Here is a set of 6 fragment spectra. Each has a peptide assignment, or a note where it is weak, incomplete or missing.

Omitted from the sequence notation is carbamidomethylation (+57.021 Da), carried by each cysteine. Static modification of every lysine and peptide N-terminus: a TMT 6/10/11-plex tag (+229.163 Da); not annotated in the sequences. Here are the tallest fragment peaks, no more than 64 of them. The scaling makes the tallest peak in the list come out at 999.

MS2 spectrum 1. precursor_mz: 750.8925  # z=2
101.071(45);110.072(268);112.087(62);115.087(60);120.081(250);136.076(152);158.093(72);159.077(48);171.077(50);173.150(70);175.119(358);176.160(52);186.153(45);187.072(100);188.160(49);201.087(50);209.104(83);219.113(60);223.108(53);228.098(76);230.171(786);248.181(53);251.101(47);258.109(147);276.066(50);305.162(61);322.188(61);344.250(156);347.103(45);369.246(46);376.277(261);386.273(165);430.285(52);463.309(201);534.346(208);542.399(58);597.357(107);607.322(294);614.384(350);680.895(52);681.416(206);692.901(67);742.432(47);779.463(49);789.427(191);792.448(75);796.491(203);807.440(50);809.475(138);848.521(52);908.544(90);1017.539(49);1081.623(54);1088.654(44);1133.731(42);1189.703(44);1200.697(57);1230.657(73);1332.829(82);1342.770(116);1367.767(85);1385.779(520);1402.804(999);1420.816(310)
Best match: no reliable match

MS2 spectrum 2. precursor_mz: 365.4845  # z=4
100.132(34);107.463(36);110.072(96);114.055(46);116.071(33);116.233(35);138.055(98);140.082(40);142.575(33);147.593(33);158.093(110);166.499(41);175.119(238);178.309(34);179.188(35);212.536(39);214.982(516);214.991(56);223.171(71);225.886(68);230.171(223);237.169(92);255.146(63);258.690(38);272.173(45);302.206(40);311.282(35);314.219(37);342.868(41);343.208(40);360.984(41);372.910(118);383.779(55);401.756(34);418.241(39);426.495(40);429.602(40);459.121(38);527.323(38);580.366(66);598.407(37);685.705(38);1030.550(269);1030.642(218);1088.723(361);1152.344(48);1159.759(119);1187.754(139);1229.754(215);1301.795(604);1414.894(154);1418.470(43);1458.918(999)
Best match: none found

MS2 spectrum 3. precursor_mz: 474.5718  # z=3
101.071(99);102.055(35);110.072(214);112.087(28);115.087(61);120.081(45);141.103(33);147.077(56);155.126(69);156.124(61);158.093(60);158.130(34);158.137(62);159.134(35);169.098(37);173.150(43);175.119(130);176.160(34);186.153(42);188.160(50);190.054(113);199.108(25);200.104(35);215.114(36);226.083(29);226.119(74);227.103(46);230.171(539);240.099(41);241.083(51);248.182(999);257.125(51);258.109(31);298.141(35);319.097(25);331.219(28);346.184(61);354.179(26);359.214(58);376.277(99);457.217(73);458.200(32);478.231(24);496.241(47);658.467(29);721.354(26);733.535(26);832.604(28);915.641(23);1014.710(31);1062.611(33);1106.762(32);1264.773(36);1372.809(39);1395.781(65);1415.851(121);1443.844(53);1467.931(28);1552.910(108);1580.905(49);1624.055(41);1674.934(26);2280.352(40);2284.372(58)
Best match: no peptide assigned

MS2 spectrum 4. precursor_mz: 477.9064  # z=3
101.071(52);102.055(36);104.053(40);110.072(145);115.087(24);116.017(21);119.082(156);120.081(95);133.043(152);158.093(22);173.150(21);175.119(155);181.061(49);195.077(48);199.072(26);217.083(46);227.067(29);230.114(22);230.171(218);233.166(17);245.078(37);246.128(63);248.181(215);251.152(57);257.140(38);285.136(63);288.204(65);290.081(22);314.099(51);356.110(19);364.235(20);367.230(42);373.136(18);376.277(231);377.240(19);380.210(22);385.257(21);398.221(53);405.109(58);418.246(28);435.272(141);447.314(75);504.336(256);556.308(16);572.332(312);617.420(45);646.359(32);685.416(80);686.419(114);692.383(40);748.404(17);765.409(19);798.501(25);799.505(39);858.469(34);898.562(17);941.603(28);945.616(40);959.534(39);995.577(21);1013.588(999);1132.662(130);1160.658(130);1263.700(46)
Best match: no confident match

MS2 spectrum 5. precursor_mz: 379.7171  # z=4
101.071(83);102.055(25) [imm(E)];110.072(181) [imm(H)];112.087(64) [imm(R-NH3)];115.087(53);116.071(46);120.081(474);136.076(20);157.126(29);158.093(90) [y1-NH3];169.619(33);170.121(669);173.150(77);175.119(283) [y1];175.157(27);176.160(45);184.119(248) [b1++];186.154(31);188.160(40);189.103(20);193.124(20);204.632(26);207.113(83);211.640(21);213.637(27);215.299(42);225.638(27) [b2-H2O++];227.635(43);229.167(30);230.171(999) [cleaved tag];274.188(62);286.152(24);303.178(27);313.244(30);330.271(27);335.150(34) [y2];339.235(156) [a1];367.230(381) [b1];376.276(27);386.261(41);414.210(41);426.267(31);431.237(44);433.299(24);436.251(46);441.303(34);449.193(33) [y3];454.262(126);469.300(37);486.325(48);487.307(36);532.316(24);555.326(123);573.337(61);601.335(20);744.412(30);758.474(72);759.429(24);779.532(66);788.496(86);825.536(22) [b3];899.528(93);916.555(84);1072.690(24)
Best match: HTKELNCR
Conf.: 0.60

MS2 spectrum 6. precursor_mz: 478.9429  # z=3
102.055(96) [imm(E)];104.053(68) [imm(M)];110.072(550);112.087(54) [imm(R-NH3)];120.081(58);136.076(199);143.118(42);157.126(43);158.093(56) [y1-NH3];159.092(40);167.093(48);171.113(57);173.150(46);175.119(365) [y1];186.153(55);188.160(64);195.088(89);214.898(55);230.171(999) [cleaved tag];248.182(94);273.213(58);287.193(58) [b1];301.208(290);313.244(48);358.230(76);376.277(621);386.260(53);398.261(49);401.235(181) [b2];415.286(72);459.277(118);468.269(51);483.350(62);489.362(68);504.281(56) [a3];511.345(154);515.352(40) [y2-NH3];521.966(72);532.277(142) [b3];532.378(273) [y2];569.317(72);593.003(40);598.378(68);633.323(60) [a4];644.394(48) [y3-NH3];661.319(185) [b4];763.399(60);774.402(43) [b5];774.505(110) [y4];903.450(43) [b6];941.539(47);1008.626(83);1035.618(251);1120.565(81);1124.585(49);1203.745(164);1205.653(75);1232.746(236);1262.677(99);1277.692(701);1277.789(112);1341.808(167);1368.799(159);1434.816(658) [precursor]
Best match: GNMELEKR
Conf.: 0.98
Mass error: +0.2 ppm
Protein: Intersectin-2 (ITSN2, Q9NZM3)
Location: 374-381

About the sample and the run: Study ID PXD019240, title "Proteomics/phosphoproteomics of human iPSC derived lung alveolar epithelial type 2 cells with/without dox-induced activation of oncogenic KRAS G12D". The sample derives from Homo sapiens. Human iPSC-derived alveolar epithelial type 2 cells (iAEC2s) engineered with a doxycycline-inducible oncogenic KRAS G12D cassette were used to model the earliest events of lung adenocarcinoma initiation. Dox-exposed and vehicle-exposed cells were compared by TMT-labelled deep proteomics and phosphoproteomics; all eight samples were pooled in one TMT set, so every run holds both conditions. Digestion was done with trypsin. Instrument of acquisition: Q Exactive HF-X. Note that fragments of known charge are reported as if singly charged.